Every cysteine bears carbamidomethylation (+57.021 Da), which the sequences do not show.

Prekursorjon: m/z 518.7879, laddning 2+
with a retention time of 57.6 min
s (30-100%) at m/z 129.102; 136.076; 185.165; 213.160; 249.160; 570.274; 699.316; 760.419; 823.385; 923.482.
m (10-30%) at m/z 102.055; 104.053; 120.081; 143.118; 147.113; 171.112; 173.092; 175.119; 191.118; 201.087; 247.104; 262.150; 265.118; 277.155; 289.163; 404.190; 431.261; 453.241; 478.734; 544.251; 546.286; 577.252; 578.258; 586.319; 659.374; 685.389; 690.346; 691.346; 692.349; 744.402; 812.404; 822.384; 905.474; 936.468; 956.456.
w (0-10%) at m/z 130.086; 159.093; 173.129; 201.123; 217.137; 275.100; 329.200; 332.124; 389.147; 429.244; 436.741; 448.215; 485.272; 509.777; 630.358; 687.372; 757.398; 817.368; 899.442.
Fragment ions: 147.113 (y1 +K); 431.261 (y4 +NGL); 546.286 (y5 +D); 659.374 (y6 +L); 760.419 (y7 +T); 923.482 (y8 +Y); 277.155 (b2 +IY); 129.102 (y1-H2O); 130.086 (y1-NH3); 905.474 (y8-H2O); 453.241 (y8-H2O 2+); 249.160 (a2); 509.777 (prec-H2O 2+); 136.076 (immonium Y)
Sequence: IYTLDNGLK (confidence 99%)
Mods: none
Chemical formula: C47H77N11O15
Error: +1.1 ppm
Share of listed intensity explained: 35%
Backbone bonds with an ion: 6 of 8
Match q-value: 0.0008
Precursor neutral mass: 1035.561 Da
Residues whose order the peaks leave open: N6-L8
Probable second peptide in the scan: VTKADAVVAEMGSLEGSNHR, charge 4, m/z 518.51; its peaks: 175.119 (y1); 201.123 (b2); 570.274 (y5); 586.319 (b6); 685.389 (b7); 699.316 (y6); 812.404 (y7); 956.456 (y9)

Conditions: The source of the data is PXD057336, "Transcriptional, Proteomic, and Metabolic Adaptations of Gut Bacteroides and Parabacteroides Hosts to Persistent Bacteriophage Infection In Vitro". The study asks how gut Bacteroides and Parabacteroides hosts adapt to persistent phage infection (crAss-like and other phages), allowing phage and host to coexist. Four phage-host pairs were serially co-cultured with phage, or without phage as controls, for 5 days in FAB medium, with 4 biological replicates each. Cell pellets and culture supernatants were collected at mid-log phase on day 5 for proteomics. The sample was digested using trypsin. Peptides were fragmented with HCD and the spectra were recorded on Orbitrap Exploris 480.